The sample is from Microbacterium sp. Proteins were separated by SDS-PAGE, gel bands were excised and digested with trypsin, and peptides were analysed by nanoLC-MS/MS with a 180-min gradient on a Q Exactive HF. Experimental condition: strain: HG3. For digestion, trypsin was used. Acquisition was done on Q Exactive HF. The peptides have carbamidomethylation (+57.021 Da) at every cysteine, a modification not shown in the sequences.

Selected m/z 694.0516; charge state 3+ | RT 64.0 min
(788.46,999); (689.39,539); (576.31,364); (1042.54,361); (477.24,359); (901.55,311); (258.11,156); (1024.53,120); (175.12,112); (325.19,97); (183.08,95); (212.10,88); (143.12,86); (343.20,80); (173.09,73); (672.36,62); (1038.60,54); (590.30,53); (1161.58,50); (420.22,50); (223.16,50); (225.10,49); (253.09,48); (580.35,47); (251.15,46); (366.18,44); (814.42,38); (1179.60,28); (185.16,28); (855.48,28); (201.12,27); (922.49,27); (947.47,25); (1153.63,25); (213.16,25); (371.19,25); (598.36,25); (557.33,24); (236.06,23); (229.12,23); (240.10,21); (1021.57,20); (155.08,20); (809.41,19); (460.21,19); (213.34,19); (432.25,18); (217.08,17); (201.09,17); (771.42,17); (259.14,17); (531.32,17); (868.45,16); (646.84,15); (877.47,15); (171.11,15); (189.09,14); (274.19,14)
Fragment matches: 175.12 = y1, 420.22 = y4, 477.24 = y5, 576.31 = y6, 689.39 = y7, 788.46 = y8, 901.55 = y9, 1038.60 = y10, 1153.63 = y11, 855.48 = y16++, 201.09 = b2, 258.11 = b3, 371.19 = b4, 598.36 = b6, 343.20 = b7++, 814.42 = b8, 1042.54 = b10, 1179.60 = b11, 590.30 = b11++, 646.84 = b12++, 259.14 = y2-NH3, 460.21 = y5-NH3, 672.36 = y7-NH3, 771.42 = y8-NH3, 1021.57 = y10-NH3, 183.08 = b2-H2O, 240.10 = b3-H2O, 580.35 = b6-H2O, 1024.53 = b10-H2O, 1161.58 = b11-H2O, 173.09 = a2, 143.12 = GI-CO internal, 171.11 = GI internal, 185.16 = IV-CO internal, 189.09 = ST internal, 201.12 = ID-CO internal, 213.16 = IV internal, 217.08 = SE internal, 223.16 = HI-CO internal, 225.10 = DH-CO internal, 229.12 = ID internal, 251.15 = HI internal, 253.09 = DH internal, 366.18 = IDH internal
Call: EAGIKVSEIDHIVLVGGSTR
Conf.: confident, 99%
Modifications: none
Monoisotopic mass: 2079.1324 Da
Error: +0.3 ppm
Bonds covered: 15 of 19
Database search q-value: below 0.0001
Stretches of unproven order: E1-A2, K5-V6, G17-T19